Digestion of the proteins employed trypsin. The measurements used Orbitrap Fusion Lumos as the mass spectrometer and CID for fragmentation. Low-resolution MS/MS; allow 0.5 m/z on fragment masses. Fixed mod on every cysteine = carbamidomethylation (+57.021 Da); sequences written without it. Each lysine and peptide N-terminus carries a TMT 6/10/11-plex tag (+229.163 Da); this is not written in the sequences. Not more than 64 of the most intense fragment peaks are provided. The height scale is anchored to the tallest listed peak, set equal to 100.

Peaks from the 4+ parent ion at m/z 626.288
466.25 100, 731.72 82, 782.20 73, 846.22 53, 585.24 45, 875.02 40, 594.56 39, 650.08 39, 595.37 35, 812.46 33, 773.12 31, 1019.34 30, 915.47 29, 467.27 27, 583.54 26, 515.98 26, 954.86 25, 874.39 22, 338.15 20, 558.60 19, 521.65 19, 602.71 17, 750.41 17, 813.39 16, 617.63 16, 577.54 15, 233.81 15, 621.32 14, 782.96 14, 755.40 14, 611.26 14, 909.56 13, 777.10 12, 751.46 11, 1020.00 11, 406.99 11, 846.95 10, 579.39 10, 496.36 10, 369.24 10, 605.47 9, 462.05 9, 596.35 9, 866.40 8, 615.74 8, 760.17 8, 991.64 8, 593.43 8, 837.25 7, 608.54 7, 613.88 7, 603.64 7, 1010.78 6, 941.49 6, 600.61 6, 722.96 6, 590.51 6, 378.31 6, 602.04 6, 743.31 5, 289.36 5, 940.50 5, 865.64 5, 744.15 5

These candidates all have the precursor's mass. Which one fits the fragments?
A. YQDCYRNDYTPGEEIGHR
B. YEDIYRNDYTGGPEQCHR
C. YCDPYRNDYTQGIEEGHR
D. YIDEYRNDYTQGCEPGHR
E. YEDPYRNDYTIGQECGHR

It's D: YIDEYRNDYTQGCEPGHR. b and y ions matched: 9 for A, 10 for B, 3 for C, 23 for D and 5 for E.

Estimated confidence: 99%
Matched peaks:
369.24 → y3
466.25 → y4
233.81 → y4^2
755.40 → y6
378.31 → y6^2
812.46 → y7
406.99 → y7^2
940.50 → y8
521.65 → y9^2
602.71 → y10^2
585.24 → y14^3
941.49 → y15^2
621.32 → b3
750.41 → b4
650.08 → b8^2
731.72 → b9^2
782.20 → b10^2
846.22 → b11^2
874.39 → b12^2
954.86 → b13^2
1019.34 → b14^2
773.12 → b10-18^2
865.64 → b12-18^2
593.43 → a3
467.27 → y4 iso1
813.39 → y7 iso1